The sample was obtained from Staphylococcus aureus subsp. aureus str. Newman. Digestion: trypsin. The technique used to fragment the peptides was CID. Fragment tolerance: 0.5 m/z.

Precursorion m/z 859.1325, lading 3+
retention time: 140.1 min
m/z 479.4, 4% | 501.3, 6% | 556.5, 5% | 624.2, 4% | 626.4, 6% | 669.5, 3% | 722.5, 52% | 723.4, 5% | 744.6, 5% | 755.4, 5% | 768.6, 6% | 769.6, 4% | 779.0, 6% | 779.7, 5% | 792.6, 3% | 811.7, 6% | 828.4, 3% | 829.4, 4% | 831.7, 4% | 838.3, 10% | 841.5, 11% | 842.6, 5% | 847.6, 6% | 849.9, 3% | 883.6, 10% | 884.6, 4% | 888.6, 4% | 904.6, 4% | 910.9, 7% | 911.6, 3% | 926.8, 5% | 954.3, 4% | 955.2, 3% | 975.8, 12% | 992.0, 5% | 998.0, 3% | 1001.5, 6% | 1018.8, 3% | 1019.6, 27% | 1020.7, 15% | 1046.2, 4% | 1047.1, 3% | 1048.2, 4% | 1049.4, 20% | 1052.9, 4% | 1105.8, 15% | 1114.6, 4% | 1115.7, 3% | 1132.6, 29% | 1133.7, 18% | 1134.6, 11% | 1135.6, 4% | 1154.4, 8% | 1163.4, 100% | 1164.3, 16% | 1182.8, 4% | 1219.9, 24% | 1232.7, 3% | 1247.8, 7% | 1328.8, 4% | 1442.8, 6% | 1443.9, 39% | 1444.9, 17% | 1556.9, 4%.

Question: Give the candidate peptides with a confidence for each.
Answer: {"HIDLFETYIPVIDK[+8.0142]DVLTGWGK[+8.0142]": 0.99}

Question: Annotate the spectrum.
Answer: 1163.4 [y20^2] | 722.5 [y13^2] | 1443.9 [y13] | 1132.6 [b9] | 1019.6 [y9] | 1219.9 [y21^2] | 1049.4 [y18^2] | 1133.7 [b9+i] | 1444.9 [y13+i] | 1105.8 [y19^2] | 1020.7 [y9+i] | 975.8 [y17^2] | 883.6 [y8] | 1154.4 [y20-H2O^2] | 1247.8 [y11] | 768.6 [y7] | 626.4 [b5] | 556.5 [y5] | 755.4 [b6] | 884.6 [y8+i] | 1182.8 [b20^2] | 1114.6 [b9-H2O] | 479.4 [b4] | 904.6 [b15^2] | 1115.7 [b9-H2O+i] | 669.5 [y6]

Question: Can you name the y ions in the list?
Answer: y5, y6, y7, y8, y9, y11, y13, y17, y18, y19, y20 and y21.

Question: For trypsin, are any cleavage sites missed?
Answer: No.

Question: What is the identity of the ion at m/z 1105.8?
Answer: The m/z 1105.8 peak is y19^2, meaning the last 19 residues (LFETYIPVIDKDVLTGWGK), charge 2+.